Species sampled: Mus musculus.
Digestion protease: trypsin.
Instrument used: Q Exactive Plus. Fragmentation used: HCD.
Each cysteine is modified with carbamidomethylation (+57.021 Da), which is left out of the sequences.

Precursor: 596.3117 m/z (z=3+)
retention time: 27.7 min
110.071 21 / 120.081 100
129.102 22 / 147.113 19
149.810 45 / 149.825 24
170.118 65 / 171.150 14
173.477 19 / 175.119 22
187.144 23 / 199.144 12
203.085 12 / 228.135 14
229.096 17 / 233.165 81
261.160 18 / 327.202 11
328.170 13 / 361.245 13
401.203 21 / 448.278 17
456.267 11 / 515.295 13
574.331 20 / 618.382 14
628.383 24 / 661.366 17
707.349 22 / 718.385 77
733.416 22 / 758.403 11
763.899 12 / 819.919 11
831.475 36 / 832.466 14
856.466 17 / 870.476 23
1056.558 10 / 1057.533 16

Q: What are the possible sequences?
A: LFINNEWHDAVSK(+86.04)K - high, 90%

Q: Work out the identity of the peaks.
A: {"110.071": "imm H", "120.081": "imm F", "129.102": "y1-H2O", "147.113": "y1", "233.165": "a2", "261.160": "b2", "361.245": "y2", "448.278": "y3", "618.382": "y5", "707.349": "y11^2", "733.416": "y6", "870.476": "y7", "1056.558": "y8"}

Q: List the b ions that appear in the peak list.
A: b2.

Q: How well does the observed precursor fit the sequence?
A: From the calculated m/z, 596.3089, an error of +4.6 ppm follows.

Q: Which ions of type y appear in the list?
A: y1, y2, y3, y5, y6, y7, y8 and y11.

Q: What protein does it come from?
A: Aldehyde dehydrogenase X, mitochondrial (Aldh1b1, Q9CZS1), residues 41 to 54.